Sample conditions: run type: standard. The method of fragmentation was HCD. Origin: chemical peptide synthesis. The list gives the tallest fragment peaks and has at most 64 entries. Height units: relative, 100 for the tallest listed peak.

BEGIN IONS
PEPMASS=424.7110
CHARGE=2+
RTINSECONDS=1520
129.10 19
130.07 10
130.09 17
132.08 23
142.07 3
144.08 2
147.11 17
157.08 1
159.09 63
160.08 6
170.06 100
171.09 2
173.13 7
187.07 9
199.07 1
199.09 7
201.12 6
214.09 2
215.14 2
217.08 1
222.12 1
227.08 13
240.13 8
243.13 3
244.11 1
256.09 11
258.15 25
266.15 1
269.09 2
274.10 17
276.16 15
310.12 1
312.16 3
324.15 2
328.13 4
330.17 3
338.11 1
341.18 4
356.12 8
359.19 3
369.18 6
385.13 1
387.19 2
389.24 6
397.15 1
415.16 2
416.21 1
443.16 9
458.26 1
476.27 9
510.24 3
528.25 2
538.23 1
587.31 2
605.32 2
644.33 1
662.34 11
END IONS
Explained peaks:
y1: 147.11
y2: 276.16
y3: 389.24
y4: 476.27
y5: 605.32
y6: 662.34
b2: 244.11
y1-H2O: 129.10
y1-NH3: 130.09
y2-H2O: 258.15
y4-H2O: 458.26
y5-H2O: 587.31
y6-H2O: 644.33
int(GES-H2O): 256.09
int(GES): 274.10
int(ESL-H2O): 312.16
int(ESL): 330.17
int(GESL): 387.19
imm(W): 159.09
Leading candidate: WGESLEK [0.99]
PTMs: none
Mass error: -0.2 ppm
Backbone bonds with an ion: 6 of 6
Residues the ladder does not order: none